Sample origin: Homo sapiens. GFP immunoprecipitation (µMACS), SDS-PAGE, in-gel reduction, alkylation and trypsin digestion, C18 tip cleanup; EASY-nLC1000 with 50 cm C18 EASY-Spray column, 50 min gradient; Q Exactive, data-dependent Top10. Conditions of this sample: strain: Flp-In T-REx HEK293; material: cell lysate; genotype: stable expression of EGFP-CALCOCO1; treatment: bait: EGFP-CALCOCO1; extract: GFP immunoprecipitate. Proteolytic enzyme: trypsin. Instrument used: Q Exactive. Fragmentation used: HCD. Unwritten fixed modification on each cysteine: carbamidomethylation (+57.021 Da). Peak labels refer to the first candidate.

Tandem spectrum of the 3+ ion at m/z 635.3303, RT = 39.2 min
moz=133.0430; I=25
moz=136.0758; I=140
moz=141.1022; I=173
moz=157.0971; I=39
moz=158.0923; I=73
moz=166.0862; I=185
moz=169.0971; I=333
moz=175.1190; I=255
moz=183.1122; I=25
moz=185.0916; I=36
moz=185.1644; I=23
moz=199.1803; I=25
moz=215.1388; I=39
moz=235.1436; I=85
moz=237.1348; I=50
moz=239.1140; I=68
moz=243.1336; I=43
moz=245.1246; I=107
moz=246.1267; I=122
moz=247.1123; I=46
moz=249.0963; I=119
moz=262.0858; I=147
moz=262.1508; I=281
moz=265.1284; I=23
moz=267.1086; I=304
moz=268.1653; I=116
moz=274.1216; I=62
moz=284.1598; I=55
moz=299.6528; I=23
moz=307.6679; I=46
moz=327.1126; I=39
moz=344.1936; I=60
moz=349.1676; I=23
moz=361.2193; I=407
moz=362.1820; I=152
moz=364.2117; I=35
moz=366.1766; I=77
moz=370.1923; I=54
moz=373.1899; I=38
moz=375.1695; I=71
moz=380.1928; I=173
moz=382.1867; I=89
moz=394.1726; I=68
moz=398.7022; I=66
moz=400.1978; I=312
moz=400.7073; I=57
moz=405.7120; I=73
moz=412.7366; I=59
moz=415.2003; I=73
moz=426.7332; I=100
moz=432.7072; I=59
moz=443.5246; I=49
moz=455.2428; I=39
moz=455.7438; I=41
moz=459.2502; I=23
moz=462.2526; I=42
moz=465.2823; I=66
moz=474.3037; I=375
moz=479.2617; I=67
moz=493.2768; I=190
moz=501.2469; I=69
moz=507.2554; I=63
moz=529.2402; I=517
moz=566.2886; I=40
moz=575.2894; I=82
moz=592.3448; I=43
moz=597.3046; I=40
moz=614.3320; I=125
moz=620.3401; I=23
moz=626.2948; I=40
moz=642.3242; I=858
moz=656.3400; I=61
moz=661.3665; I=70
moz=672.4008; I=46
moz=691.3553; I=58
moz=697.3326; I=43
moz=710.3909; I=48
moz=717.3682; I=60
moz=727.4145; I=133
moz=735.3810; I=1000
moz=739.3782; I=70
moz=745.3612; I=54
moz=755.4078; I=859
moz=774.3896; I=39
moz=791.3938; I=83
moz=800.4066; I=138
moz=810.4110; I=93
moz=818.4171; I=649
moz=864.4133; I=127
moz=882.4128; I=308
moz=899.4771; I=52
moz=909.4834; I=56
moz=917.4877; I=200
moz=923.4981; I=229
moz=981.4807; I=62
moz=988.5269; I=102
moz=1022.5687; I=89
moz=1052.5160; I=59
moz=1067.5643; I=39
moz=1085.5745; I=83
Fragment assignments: y1 (175.12), y2 (262.15), y3 (361.22), y4 (474.30), y6 (735.38), y7 (882.41), y8 (981.48), y9 (1052.52), y10++ (575.29), b3 (400.20), b4 (529.24), b5 (642.32), b6 (755.41), b7++ (426.73), b8 (923.50), b8++ (462.25), b9 (1022.57), y1-NH3 (158.09), y3-NH3 (344.19), y6-H2O (717.37), y7-CH4SO (818.42), y7-H2O (864.41), y7-H2O++ (432.71), y8-CH4SO (917.49), y9-CH4SO (988.53), y10-CH4SO (1085.57), y10-H2O++ (566.29), b3-H2O (382.19), a2 (235.14), a4 (501.25), a5 (614.33), a6 (727.41), int(PA-CO) (141.10), int(PA) (169.10), int(EL-CO) (215.14), int(VH) (237.13), int(HE-CO) (239.11), int(EL) (243.13), int(CI-CO) (246.13), int(VM[+15.9949]) (247.11), int(HE-H2O) (249.10), int(TC) (262.09), int(HE) (267.11), int(PAV) (268.17), int(CI) (274.12), int(HEL-H2O) (362.18), int(VHE) (366.18), int(CIV) (373.19), int(TCI) (375.17), int(HEL) (380.19), int(PAVM[+15.9949]) (415.20), int(VHEL) (479.26), int(HELI) (493.28), C(cam) immonium (133.04), Y immonium (136.08)
Proposed sequence: YVHELIPAVM[+15.9949]TCIVSR
Confidence: 99%
Mods: oxidation on M10; Elemental formula: C84H138N22O24S2; Error: -0.3 ppm; Intensity explained: 81%; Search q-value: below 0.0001; Protein match: Transcription initiation factor TFIID subunit 6 (TAF6, P49848); Protein positions: 300-315; Taxon: Homo sapiens; Observed mass: 1902.969 Da; Residues whose order the peaks leave open: Y1-H3, T11-C12